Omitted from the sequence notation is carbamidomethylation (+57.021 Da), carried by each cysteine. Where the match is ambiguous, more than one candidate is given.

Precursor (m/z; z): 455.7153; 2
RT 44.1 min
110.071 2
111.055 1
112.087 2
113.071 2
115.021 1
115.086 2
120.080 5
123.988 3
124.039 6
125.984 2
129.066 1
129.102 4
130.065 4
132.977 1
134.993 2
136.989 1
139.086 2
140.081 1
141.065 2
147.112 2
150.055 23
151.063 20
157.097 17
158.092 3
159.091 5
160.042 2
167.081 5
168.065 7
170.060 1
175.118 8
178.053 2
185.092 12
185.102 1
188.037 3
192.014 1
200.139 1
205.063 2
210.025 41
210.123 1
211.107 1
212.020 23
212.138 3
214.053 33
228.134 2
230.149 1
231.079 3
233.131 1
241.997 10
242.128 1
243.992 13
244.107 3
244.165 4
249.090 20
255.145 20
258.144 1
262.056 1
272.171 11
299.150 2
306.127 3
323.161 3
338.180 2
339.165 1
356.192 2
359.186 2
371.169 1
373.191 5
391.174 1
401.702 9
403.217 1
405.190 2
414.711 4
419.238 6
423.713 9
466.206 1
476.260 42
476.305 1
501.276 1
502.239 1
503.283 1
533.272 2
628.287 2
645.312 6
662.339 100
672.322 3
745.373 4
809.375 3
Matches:
#1 TM(+15.99)WGFPR [high]
Modified residues: oxidation on M2
Molecular formula: C42H59N11O10S
Precursor mass error: -0.7 ppm
Matched intensity: 48%
Cleavages seen: 6 of 6
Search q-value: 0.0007
Stretches of unproven order: none
Ion assignments:
112.087 → imm(R-NH3)
120.080 → imm(F)
158.092 → y1-NH3
159.091 → imm(W)
175.118 → y1
185.092 → b2-CH4SO
231.079 → b2-H2O
244.107 → internal WG
249.090 → b2
255.145 → y2-NH3
272.171 → y2
323.161 → y5-NH3++
371.169 → b3-CH4SO
373.191 → y6-CH4SO++
391.174 → internal WGF
405.190 → y6++
419.238 → y3
423.713 → precursor-CH4SO++
476.260 → y4
645.312 → y5-NH3
662.339 → y5
745.373 → y6-CH4SO
809.375 → y6

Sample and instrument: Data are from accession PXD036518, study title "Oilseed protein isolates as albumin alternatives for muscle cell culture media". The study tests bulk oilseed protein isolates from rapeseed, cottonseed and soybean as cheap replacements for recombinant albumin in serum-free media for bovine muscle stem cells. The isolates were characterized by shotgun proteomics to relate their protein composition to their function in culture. Recorded for this sample: organism: Brassica napus; material: rapeseed protein isolate; extract: alkaline extraction, acid precipitation, soluble at pH 7.2, ultrafiltration 3 kDa. Peptides were generated by digestion with trypsin. Instrument used: Orbitrap Exploris 480. Fragmentation used: HCD.